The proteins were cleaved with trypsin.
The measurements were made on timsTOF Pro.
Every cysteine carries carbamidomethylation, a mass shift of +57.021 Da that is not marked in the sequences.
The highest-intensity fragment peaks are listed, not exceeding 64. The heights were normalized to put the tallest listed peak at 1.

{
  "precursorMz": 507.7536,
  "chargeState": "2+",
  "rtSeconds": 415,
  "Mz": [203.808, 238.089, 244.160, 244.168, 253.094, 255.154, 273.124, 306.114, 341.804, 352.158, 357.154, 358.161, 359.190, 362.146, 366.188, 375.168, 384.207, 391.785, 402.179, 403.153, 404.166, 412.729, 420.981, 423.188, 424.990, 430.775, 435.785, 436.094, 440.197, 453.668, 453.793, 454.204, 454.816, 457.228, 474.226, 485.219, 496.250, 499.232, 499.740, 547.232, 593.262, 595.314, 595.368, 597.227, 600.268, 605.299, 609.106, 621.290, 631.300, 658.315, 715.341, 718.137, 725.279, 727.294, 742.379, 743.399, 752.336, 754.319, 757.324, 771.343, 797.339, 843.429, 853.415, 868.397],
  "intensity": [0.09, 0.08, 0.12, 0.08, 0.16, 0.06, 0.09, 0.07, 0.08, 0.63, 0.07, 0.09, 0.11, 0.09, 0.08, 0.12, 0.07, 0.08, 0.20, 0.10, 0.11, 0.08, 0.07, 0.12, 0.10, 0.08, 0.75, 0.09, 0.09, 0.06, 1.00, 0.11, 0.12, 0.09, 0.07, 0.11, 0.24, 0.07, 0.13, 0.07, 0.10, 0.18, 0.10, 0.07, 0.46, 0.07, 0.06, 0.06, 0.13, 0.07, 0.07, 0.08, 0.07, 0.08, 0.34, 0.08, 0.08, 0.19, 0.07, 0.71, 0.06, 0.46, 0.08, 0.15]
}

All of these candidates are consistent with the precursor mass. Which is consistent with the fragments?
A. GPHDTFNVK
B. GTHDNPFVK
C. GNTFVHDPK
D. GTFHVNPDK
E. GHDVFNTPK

Choice C (GNTFVHDPK).

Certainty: very strong, 99%
Ion assignments:
- y2, 244.168
- y3, 359.190
- y4, 496.250
- y5, 595.314
- y6, 742.379
- y7, 843.429
- b3, 273.124
- b7, 771.343
- b8, 868.397
- b4-18, 402.179
- b7-17, 754.319
- parent-17^2, 499.232
- internal VHD, 352.158